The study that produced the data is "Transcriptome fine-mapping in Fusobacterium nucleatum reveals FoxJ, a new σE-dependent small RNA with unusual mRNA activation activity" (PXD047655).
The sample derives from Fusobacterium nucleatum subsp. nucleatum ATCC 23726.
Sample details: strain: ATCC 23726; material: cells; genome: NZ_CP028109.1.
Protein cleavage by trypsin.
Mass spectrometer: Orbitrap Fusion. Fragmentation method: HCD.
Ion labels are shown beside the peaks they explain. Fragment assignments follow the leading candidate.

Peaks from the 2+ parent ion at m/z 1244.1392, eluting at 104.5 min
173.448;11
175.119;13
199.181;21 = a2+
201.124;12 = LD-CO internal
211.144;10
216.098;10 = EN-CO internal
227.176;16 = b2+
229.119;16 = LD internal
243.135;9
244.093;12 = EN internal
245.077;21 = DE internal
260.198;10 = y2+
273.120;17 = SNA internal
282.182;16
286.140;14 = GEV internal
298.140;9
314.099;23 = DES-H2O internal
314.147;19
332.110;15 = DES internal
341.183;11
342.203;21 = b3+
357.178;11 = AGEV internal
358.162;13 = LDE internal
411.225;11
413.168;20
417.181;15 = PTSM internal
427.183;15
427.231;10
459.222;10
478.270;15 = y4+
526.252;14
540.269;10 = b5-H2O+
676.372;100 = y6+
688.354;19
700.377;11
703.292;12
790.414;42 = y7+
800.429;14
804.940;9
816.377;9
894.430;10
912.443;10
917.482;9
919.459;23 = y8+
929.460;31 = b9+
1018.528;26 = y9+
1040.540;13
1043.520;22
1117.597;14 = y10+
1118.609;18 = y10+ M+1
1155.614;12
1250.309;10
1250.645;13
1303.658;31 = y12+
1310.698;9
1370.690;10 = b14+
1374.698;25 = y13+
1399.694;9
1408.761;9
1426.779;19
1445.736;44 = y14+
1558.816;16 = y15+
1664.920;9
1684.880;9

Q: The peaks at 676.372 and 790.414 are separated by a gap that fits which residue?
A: Here the gap is 114.042, a match for asparagine (N) with its residue mass of 114.043.

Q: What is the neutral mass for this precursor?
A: The value is 2486.264 Da, the product of (m/z − 1.00728) and 2.

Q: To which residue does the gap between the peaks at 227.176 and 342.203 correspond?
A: The difference is 115.027, which corresponds to aspartate (D), residue mass 115.027.

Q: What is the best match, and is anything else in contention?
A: ILDESVSNAIAAGEVVENPTSMIK
Certainty: very strong, 99%
Also possible: none

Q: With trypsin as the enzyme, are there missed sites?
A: It has none.

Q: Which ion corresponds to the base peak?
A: At m/z 676.372 the ion is y6+, which denotes the last 6 residues (PTSMIK), charge 1+.

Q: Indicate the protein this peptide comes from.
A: DNA mismatch repair protein MutL (mutL, D5RD84), residues 6 to 29.

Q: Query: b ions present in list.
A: b2, b3, b9 and b14.